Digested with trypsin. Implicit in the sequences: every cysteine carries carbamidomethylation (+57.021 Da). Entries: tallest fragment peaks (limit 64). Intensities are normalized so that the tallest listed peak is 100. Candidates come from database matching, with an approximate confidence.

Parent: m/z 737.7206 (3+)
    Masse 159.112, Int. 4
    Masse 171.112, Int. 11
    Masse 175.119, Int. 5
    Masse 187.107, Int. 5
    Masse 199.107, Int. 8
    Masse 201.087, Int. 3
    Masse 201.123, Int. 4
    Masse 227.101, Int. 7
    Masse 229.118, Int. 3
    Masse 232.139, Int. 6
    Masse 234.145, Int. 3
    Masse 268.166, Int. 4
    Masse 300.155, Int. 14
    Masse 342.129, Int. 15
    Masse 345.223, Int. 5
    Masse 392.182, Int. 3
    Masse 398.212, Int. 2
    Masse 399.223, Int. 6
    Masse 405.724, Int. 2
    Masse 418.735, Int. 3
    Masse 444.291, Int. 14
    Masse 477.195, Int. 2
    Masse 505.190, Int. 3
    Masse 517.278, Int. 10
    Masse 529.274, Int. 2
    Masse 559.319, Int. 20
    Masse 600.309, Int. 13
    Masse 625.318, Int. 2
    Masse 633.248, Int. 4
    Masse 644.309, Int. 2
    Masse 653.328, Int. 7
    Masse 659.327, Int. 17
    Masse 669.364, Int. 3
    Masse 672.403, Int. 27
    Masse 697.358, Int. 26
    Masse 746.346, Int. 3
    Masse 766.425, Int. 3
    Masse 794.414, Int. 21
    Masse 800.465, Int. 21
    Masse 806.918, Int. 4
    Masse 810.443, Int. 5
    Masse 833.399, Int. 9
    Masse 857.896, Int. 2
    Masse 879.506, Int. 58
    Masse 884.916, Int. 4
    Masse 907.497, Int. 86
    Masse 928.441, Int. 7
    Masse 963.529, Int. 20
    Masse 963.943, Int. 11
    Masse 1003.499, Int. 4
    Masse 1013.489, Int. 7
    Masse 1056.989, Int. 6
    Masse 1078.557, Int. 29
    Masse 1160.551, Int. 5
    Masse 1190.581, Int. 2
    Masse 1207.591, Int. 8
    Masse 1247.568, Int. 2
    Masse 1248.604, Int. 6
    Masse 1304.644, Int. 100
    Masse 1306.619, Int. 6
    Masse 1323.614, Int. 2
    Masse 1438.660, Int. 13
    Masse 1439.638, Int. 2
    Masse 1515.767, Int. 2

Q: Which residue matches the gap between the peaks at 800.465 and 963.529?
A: The match is tyrosine (Y): gap 163.064, residue mass 163.063.

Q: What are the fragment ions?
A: 175.119 [y1] | 232.139 [y2] | 345.223 [y3] | 444.291 [y4] | 559.319 [y5] | 672.403 [y6] | 800.465 [y7] | 963.529 [y8] | 1078.557 [y9] | 1207.591 [y10] | 1304.644 [y11] | 529.274 [b4] | 600.309 [b5] | 697.358 [b6] | 794.414 [b7] | 907.497 [b8] | 644.309 [y11-NH3^2] | 669.364 [a6] | 879.506 [a8] | 199.107 [internal PE-CO] | 201.087 [internal EA] | 201.123 [internal ID-CO] | 227.101 [internal PE] | 229.118 [internal ID] | 342.129 [internal PED] | 505.190 [internal PEDY] | 633.248 [internal PEDYQ]

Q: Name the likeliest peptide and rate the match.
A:
1. KRDEAPPLPEDYQIDVIGR, very high, 99%
Likely co-fragmented peptide: VAEVVYIDYGNSEKQPWSK (3+, m/z 738.03): 171.112 [b2] | 234.145 [y2] | 300.155 [b3] | 399.223 [b4] | 517.278 [y4] | 1438.660 [y12]